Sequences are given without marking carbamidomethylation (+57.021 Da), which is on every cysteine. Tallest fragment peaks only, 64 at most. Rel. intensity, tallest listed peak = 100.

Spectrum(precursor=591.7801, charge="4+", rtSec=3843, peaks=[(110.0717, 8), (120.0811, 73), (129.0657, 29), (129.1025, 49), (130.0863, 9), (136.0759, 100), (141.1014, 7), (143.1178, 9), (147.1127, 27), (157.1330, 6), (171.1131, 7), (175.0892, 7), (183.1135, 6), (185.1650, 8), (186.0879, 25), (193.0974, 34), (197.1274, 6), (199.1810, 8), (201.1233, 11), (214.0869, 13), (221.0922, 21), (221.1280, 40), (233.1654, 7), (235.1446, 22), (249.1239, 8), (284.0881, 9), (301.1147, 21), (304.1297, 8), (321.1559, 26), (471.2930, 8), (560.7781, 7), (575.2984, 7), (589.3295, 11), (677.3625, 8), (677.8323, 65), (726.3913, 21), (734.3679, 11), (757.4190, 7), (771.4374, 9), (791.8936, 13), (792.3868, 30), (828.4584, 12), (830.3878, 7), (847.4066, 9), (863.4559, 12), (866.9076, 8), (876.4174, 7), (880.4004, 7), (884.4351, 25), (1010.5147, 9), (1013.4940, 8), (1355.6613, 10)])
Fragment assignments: 147.1127: y1 +K, 589.3295: y5, 726.3913: y6 +H, 863.4559: y7 +H, 1010.5147: y8 +F, 677.8323: y11²⁺ +SEQ, 734.3679: y12²⁺ +I, 791.8936: y13²⁺ +D, 884.4351: y15²⁺ +GQ, 129.0657: b2 +GA, 186.0879: b3 +G, 129.1025: y1-H2O, 130.0863: y1-NH3, 560.7781: y9-H2O²⁺, 847.4066: y14-NH3²⁺, 183.1135: int(IS-H2O), 193.0974: int(GY-CO), 201.1233: int(IS), 221.0922: int(GY), 221.1280: int(TF-CO), 249.1239: int(TF), 301.1147: int(GQD), 110.0717: imm. H, 120.0811: imm. F, 136.0759: imm. Y
Top candidate: GAGYTFGQDISEQFHHTNNLK
Confidence: 99%
Bond coverage: 11 of 20; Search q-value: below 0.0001; Species: Solanum lycopersicum; Order taken from the database: G1-A2, Y4-F6, G7-Q8, S11-Q13, T17-L20

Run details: The origin of the sample is Solanum lycopersicum. Sample conditions: strain: Micro-Tom; material: stamens from 10 mm floral buds. Protease: trypsin. Spectra were acquired on Q Exactive.